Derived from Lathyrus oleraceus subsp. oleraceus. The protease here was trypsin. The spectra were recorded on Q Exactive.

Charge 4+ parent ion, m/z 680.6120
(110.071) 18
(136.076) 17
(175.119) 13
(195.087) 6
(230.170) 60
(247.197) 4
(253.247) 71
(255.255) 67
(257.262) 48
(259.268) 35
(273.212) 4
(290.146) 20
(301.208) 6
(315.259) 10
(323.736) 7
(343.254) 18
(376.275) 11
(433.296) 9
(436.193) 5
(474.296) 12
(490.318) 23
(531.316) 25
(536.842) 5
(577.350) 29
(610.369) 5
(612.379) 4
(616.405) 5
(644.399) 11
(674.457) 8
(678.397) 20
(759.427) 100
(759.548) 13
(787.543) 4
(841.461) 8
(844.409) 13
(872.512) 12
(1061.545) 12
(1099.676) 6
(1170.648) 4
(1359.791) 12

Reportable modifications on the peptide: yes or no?
Yes. The peptide carries the following: a TMT 6/10/11-plex tag on the N-terminus and a TMT 6/10/11-plex tag on K22.

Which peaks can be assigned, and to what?
376.28 y1 +K[TMT6plex], 433.30 y2 +G, 490.32 y3 +G, 577.35 y4 +S, 678.40 y5 +T, 841.46 y6 +Y, 1061.55 y8 +GY, 343.25 b1 +[TMT6plex]-I, 474.30 b2 +M, 531.32 b3 +G, 644.40 b4 +L, 759.43 b5 +D, 872.51 b6 +L, 1170.65 b10, 315.26 a1, 616.41 a4, 195.09 internal GH, 436.19 internal PSGGH, 110.07 imm(H), 136.08 imm(Y), 230.17 whole tag

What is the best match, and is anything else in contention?
[TMT6plex]-IMGLDLPSGGHLTHGYYTSGGK[TMT6plex] - almost certain

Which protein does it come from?
Serine hydroxymethyltransferase (KIW84_052968, A0A9D4WP21, Pisum sativum), residues 124 to 145; it is shared, with other genes numbering 1.

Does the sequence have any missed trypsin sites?
None.

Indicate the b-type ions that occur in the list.
b1, b2, b3, b4, b5, b6 and b10.